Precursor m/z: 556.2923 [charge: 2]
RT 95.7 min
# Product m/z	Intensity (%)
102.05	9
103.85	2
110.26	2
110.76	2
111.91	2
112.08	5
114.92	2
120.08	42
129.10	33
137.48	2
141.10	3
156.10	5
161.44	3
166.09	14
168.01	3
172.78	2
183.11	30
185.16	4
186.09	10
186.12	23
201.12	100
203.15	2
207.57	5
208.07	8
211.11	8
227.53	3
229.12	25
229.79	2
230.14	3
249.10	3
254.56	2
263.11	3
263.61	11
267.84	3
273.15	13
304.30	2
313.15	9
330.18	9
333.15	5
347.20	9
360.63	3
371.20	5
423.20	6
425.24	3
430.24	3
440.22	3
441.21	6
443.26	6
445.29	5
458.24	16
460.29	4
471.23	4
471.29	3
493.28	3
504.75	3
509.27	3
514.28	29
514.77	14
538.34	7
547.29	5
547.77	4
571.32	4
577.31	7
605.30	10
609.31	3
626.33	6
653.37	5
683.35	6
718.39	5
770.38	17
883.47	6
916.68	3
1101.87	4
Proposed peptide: EVISGKGQFF
Est. probability: 99%
PTMs: none | Theoretical neutral mass: 1110.5710 Da | Cleavages seen: 7 of 9 | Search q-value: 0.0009 | Protein match: Protein FRA10AC1 (FRA10AC1, Q70Z53) | Position in protein: 165-174 | Organism: Homo sapiens | Residues whose order the peaks leave open: E1-V2, K6-G7
Peak labels:
166.09: y1+
313.15: y2+
441.21: y3+
626.33: y5+
683.35: y6+
770.38: y7+
883.47: y8+
229.12: b2+
423.20: y3-H2O+
609.31: y5-NH3+
211.11: b2-H2O+
653.37: b7-H2O+
102.05: a1+
201.12: a2+
547.29: prec-H2O++
547.77: prec-NH3++
186.09: int. GQ
186.12: int. GK
273.15: int. SGK
330.18: int. SGKG
333.15: int. GQF
371.20: int. GKGQ
120.08: immonium F

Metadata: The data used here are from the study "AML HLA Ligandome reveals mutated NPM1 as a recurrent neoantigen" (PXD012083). Material from Homo sapiens was analysed. Conditions of this sample: material: peripheral blood mononuclear cells; clinical group: acute myeloid leukemia; extract: HLA-bound peptides (immunoprecipitation). Sample preparation did not include digestion with a protease. Fragmented by HCD.